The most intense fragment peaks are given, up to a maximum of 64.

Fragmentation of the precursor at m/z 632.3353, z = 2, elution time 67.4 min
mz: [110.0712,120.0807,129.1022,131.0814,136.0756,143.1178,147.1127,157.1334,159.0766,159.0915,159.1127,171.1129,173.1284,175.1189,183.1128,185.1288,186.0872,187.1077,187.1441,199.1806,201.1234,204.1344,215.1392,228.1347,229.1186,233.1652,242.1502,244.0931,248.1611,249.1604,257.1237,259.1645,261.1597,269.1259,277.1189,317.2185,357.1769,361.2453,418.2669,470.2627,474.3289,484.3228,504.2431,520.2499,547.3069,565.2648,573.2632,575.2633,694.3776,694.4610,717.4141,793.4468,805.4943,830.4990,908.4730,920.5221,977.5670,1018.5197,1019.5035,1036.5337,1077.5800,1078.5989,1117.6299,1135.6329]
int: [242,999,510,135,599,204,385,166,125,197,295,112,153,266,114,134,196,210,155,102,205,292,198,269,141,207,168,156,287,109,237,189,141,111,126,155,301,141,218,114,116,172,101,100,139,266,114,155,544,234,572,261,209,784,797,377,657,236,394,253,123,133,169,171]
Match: GGLQDVFETIGK 99%
Modifications: none | Mass error: +4.3 ppm | Matched intensity: 37% | Bond coverage: 9 of 11 | Measured neutral mass: 1262.656 Da | Stretches of unproven order: G1-L3
Interpreted peaks: {"imm F": 120.0807, "y8": 908.4730, "y6": 694.3776, "y1-H2O": 129.1022, "y9-NH3": 1019.5035, "y1": 147.1127, "int(LQD)": 357.1769, "y2": 204.1344, "b3": 228.1347, "y7": 793.4468, "y9": 1036.5337, "y9-H2O": 1018.5197, "y4": 418.2669, "y2-NH3": 187.1077, "y3": 317.2185, "y5": 547.3069}

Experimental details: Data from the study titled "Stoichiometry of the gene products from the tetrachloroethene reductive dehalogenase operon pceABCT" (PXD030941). Digestion of the proteins employed trypsin. The instrument in this experiment was Orbitrap Exploris 480.